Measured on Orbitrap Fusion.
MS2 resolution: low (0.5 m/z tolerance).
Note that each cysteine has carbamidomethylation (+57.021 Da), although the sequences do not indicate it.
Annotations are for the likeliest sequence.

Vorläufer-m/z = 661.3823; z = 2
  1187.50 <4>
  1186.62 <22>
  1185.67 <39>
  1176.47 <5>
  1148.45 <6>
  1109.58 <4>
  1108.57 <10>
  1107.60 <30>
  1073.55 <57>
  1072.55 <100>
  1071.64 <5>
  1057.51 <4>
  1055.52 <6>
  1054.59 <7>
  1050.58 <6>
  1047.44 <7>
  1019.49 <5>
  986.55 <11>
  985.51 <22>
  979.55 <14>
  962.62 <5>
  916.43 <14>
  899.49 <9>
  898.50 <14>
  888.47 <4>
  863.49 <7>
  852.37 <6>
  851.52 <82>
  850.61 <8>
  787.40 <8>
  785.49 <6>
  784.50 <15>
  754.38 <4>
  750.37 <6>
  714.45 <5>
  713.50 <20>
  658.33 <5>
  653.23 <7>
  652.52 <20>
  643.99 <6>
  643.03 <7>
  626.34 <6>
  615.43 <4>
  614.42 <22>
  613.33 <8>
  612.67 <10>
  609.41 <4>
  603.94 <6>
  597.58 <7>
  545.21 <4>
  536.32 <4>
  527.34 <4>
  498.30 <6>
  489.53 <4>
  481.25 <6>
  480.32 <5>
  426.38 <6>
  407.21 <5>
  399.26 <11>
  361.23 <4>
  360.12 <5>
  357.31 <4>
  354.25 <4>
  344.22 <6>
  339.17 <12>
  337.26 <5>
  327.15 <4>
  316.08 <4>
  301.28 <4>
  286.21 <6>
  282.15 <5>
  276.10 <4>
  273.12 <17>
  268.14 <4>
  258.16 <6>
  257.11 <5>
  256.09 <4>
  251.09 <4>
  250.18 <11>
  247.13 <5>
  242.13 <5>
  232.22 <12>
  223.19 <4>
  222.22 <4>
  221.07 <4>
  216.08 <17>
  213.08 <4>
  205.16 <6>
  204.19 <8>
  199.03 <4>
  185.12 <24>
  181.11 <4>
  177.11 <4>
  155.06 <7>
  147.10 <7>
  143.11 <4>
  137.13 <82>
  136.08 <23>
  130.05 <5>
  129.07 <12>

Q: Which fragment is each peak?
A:
* 185.12 = y1+ +R(+10)
* 286.21 = y2+ +T
* 399.26 = y3+ +I
* 527.34 = y4+ +Q
* 614.42 = y5+ +S
* 713.50 = y6+ +V
* 784.50 = y7+ +A
* 898.50 = y8+ +N
* 985.51 = y9+ +S
* 1072.55 = y10+ +S
* 1185.67 = y11+ +L
* 250.18 = b2+ +K(+8)L
* 337.26 = b3+ +S
* 609.41 = b6+ +SNA
* 268.14 = y2-H2O+
* 1054.59 = y10-H2O+
* 232.22 = b2-H2O+
* 407.21 = b4-NH3+
* 1019.49 = b10-NH3+
* 222.22 = a2+
* 652.52 = precursor-H2O++
* 615.43 = y5+ M+1
* 714.45 = y6+ M+1
* 785.49 = y7+ M+1
* 899.49 = y8+ M+1
* 986.55 = y9+ M+1
* 1073.55 = y10+ M+1
* 1186.62 = y11+ M+1

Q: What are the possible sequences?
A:
  K(+8)LSSNAVSQITR(+10) 0.99

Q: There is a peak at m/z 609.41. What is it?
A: The signal at m/z 609.41 is annotated b6+: the first 6 residues (KLSSNA), charge 1+.

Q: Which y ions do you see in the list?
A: y1, y2, y3, y4, y5, y6, y7, y8, y9, y10 and y11.

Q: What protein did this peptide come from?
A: ATP-dependent RNA helicase DDX50 (DDX50, Q9BQ39), residues 611 to 622.